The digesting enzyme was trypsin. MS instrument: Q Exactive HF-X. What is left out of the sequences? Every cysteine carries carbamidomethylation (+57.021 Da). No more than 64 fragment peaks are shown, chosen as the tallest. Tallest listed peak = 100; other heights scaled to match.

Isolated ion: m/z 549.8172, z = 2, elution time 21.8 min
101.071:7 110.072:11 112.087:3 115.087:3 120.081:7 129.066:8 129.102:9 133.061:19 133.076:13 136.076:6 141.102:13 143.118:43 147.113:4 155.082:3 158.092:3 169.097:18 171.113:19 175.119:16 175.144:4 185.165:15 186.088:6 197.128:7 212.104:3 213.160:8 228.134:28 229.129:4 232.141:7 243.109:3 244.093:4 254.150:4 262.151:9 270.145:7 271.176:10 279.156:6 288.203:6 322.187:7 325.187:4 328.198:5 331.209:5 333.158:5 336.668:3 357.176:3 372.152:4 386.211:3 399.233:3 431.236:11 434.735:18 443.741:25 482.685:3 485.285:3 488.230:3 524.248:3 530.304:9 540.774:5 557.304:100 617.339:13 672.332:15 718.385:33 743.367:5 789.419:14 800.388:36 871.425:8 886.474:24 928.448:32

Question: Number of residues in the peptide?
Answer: Its length is 11 residues.

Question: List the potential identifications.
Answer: LVPATSVAQGR (high)

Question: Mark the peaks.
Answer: 101.071 [imm(Q)], 112.087 [imm(R-NH3)], 158.092 [y1-NH3], 175.119 [y1], 185.165 [a2], 213.160 [b2], 232.141 [y2], 270.145 [int. PAT], 357.176 [int. PATS], 386.211 [y8-H2O(2+)], 431.236 [y4], 434.735 [y9-H2O(2+)], 443.741 [y9(2+)], 530.304 [y5], 617.339 [y6], 718.385 [y7], 789.419 [y8], 886.474 [y9]
Another precursor seems to contribute: GLGAGADPEVGR, charge 2, m/z 549.78; its peaks: 171.113 [b2], 228.134 [b3], 331.209 [y3], 557.304 [y5], 672.332 [y6], 743.367 [y7], 800.388 [y8], 871.425 [y9], 928.448 [y10]